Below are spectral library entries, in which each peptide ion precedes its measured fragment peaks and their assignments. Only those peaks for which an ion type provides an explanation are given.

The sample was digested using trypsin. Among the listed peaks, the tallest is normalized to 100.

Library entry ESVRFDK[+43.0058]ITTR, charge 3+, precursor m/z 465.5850
120.0812 22 F immonium
158.0927 7 y1-NH3
159.1132 7 int SV-CO
175.1194 40 y1
187.1068 2 int SV
187.1440 4 int IT-CO
189.0872 4 a2
197.1293 3 int IT-H2O
199.0713 4 b2-H2O
203.1022 5 int TT
215.1390 3 int IT
217.0814 2 b2
227.6230 3 b4-H2O++
245.6533 3 y4++
259.1390 8 y2-NH3
263.1026 6 int FD
276.1663 14 y2
359.2036 4 y3-H2O
360.1879 6 y3-NH3
377.2145 100 y3
419.2023 7 int RFD
454.2408 26 b4-H2O
472.2857 5 y4-H2O
490.2983 38 y4
531.7892 6 y8-NH3++
540.3057 2 y8++
581.3198 5 y9-NH3++
589.8368 4 y9++
601.3070 3 b5-H2O
624.8350 5 y10-NH3++
633.3480 3 y10++
633.8538 3 y10++ M+1
644.3687 10 y5-NH3
716.3369 54 b6-H2O
734.3569 13 b6
759.3971 4 y6-NH3
887.4348 3 b7-H2O
906.4675 2 y7-NH3
Assignment confidence: 0.90